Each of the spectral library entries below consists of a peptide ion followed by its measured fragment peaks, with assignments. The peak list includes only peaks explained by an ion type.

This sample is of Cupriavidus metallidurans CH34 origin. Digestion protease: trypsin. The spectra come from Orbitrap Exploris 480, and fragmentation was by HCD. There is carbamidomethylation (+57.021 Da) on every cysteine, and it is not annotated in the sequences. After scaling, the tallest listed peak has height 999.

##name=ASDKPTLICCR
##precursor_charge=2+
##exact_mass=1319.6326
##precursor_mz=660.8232
peak_mz	Abundance	Annotation
158.094	23	y1-NH3+
159.077	37	b2+
171.112	20	int PT-CO
175.119	107	y1+
199.108	21	int PT
244.129	183	int DK
256.091	39	b3-H2O+
312.190	31	int PTL
313.149	40	int SDK-H2O
331.161	38	int SDK
335.148	23	y2+
387.204	26	int LIC
460.229	74	y7++
478.150	49	y3-NH3+
495.184	58	y3+
524.273	37	y8++
608.267	64	y4+
713.373	23	b7+
721.354	81	y5+
822.397	107	y6+
901.442	48	y7-H2O+
919.448	999	y7+
END
Confidence: near certain

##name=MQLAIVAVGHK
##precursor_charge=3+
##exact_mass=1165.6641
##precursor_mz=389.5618
peak_mz	Abundance	Annotation
129.102	999	y1-H2O+
130.086	618	y1-NH3+
147.113	918	y1+
243.079	186	b2-NH3+
260.107	875	b2+
266.160	136	y2-H2O+
284.171	466	y2+
294.157	182	int VGH
313.187	211	int QLA
341.193	725	y3+
365.195	247	int AVGH
440.258	569	y4+
444.224	591	b4+
511.298	907	y5+
610.369	529	y6+
794.498	163	y8+
END
Confidence: near certain

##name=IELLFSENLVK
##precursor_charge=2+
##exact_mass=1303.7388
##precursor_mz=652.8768
peak_mz	Abundance	Annotation
147.114	298	y1+
215.139	585	a2+
243.133	999	b2+
331.126	138	int SEN
356.219	252	b3+
473.308	115	y4+
689.388	121	y6+
836.448	328	y7+
949.540	186	y8+
END
Confidence: near certain

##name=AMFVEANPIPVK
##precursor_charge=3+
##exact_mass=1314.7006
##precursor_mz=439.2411
peak_mz	Abundance	Annotation
147.113	499	y1+
169.133	330	int PV-CO
175.090	481	a2+
183.149	322	int PI-CO
197.129	268	int PV
203.084	261	b2+
211.144	145	int PI
219.149	402	int FV-CO
246.181	148	y2+
247.144	149	int FV
277.189	92	y5++
343.234	999	y3+
350.154	200	b3+
376.190	60	int FVE
449.223	73	b4+
553.373	174	y5+
649.310	52	b6+
867.492	73	y8+
END
Confidence: near certain